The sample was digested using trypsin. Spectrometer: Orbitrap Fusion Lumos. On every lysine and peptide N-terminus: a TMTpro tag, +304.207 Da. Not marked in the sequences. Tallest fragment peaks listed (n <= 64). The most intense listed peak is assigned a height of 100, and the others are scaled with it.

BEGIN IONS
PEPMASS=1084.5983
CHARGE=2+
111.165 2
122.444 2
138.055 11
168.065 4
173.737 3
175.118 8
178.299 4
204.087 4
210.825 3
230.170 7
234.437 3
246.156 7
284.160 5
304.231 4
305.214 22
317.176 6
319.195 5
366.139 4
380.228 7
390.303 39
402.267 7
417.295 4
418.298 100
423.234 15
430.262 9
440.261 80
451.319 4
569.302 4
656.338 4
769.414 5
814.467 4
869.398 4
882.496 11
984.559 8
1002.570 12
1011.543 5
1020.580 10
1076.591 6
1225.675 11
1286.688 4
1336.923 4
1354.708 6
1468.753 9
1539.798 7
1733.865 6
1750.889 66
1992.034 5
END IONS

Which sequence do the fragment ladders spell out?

Given a precursor m/z of 1084.5983 and a charge of 2+, the neutral mass equals 2167.182 Da.

The y ions, taken from the C-terminus, build up from water plus a proton (19.018):
y1 175.118: +156.100 = R
y2 246.156: +71.038 = A
y4 440.261: +194.105 = tentatively P + P
y5 569.302: +129.041 = E
y6 656.338: +87.036 = S
y7 769.414: +113.076 = L/I
y8 882.496: +113.082 = L/I
y9 1011.543: +129.047 = E
y11 1225.675: +214.132 = possibly L/I + T (order not shown)
y12 1354.708: +129.033 = E
y13 1468.753: +114.045 = N
y14 1539.798: +71.045 = A
y16 1750.889: +211.091 = possibly N + P (order not shown)
Subtract the last y ion from the whole peptide (MH+): 417.30 = L/I with the terminal +304.21

The b ladder begins at 1.007 (a proton) and is read from the N-terminus:
b1 418.298: +417.291 = L/I with the terminal +304.21
b? 814.467: +396.169 = an unread stretch
b? 1286.688: +472.221 = an unread stretch

That gives L<gap 211.091>ANE<gap 214.132>ELLSE<gap 194.105>AR; these steps do not settle the rest. Mass does not tell L from I, so L stands for either.

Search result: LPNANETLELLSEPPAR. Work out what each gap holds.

PN weighs 211.096, for the gap of 211.091.
TL weighs 214.132, for the gap of 214.132.
PP weighs 194.106, for the gap of 194.105.
Total: 2167.181 Da calculated, 2167.182 Da from the precursor.

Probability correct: 0.99
Identified fragments: 175.118 -> y1 | 246.156 -> y2 | 305.214 -> intact tag | 390.303 -> a1 | 418.298 -> b1 | 423.234 -> y4-NH3 | 440.261 -> y4 | 569.302 -> y5 | 656.338 -> y6 | 769.414 -> y7 | 814.467 -> b5 | 882.496 -> y8 | 1011.543 -> y9 | 1225.675 -> y11 | 1286.688 -> b9 | 1354.708 -> y12 | 1468.753 -> y13 | 1539.798 -> y14 | 1733.865 -> y16-NH3 | 1750.889 -> y16